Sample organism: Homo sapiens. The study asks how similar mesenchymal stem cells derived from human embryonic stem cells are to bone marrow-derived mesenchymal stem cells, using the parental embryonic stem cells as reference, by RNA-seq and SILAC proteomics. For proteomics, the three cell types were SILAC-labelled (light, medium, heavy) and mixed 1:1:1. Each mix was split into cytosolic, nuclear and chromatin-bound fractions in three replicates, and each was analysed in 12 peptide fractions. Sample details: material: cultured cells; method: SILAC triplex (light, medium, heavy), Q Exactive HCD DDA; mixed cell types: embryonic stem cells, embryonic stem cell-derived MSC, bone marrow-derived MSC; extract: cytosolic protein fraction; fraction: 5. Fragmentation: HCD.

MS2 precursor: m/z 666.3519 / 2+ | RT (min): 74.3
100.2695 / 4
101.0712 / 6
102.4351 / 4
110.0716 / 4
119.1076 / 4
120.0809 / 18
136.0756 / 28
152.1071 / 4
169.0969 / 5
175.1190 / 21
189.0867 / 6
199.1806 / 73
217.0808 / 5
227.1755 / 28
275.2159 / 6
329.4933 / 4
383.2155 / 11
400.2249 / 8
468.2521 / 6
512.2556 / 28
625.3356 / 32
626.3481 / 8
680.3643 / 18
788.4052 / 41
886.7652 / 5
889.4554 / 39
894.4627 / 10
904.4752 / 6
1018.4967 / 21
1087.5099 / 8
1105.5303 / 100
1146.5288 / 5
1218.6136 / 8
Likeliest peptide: LLSETYLEAHR (secure)
Theoretical neutral mass: 1330.6881 Da | Mass error: +0.8 ppm | Share of listed intensity explained: 73% | Bonds covered: 8 of 10 | From protein: DNA replication licensing factor MCM7 (MCM7, P33993) | Protein positions: 292-302 | Residues the ladder does not order: Y6-L7, A9-H10
Identified fragments: y1 175.1190, y3 383.2155, y4 512.2556, y6 788.4052, y7 889.4554, y8 1018.4967, y9 1105.5303, y10 1218.6136, b2 227.1755, y9-H2O 1087.5099, a2 199.1806, internal-SE-CO 189.0867, internal-SE 217.0808, H immonium 110.0716, Y immonium 136.0756